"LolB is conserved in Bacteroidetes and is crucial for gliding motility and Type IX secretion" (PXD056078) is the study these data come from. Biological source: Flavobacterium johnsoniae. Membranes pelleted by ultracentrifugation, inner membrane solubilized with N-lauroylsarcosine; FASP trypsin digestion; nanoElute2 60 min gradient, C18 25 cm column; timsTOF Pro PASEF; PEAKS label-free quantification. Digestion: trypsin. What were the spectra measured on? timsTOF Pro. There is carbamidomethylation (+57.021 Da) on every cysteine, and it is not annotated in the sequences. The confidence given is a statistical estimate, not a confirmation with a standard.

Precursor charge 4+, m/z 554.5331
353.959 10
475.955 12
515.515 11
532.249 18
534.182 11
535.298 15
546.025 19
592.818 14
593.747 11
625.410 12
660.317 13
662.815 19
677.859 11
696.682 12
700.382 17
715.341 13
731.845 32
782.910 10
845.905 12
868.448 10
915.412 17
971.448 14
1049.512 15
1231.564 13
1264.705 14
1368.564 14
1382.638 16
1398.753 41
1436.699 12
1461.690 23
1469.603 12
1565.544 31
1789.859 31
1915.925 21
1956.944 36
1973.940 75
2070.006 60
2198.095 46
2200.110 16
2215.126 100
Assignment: unknown
Observed mass: 2214.103 Da